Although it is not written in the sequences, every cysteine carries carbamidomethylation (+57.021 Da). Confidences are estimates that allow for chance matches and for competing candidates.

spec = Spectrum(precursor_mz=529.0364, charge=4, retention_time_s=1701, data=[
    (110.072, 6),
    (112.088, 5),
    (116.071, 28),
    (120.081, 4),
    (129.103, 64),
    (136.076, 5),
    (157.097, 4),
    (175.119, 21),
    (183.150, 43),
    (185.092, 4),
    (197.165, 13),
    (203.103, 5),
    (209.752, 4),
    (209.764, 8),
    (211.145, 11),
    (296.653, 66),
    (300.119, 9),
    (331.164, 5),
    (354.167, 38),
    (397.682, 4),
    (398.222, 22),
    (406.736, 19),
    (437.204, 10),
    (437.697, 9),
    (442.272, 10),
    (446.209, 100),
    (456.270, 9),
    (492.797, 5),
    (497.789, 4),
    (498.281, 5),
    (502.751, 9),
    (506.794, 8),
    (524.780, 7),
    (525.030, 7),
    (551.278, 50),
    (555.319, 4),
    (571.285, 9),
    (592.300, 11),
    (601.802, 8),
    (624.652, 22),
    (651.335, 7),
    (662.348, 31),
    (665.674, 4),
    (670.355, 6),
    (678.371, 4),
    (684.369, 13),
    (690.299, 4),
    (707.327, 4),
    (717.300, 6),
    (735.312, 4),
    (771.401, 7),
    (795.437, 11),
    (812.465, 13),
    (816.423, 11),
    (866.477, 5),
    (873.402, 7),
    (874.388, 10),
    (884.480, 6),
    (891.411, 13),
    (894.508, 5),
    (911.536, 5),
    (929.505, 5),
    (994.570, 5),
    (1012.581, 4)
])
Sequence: KIGRIEDVTPIPSDCTRR - very high, 99%
Elemental formula: C88H153N29O29S
Precursor mass error: +2.6 ppm
Precursor neutral mass: 2112.116 Da
Residues the ladder does not order: G3-D7, C15-R17
Peak identities:
y(7)^2+ 446.21
y(4)^2+ 296.65
y(9)^2+ 551.28
PI-CO internal 183.15
y(5)^2+ 354.17
y(17)^3+ 662.35
y(16)^3+ 624.65
b(7)-NH3^2+ 398.22
y(1) 175.12
b(7)^2+ 406.74
y(7) 891.41
b(7) 812.47
PI internal 211.15
y(4) 592.30
b(7)-NH3 795.44
y(7)-NH3 874.39
y(7)-H2O^2+ 437.20
y(7)-NH3^2+ 437.70
PSD internal 300.12
b(8)^2+ 456.27
y(8)^2+ 502.75
b(9)^2+ 506.79
y(10)^2+ 601.80
y(11)^2+ 651.34
y(7)-H2O 873.40
prec-NH3^4+ isotope 525.03
prec-NH3^4+ 524.78
PSDCTR internal 717.30
b(9)-H2O 994.57
b(8)-NH3 894.51
b(8) 911.54
immonium R-NH3 112.09
b(9)-NH3^2+ 498.28
b(9)-H2O^2+ 497.79
y(5) 707.33
b(9) 1012.58
y(6)^2+ 397.68
PS internal 185.09
y(5)-NH3 690.30
b(10)^2+ 555.32
PS-CO internal 157.10

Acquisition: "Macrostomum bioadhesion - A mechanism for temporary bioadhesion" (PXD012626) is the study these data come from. Organism(s): Macrostomum lignano. Sample details: strain: DV1; material: tail tissue; extract: deglycosylated. Cleaved with Lys-N. Setup: Q Exactive, HCD.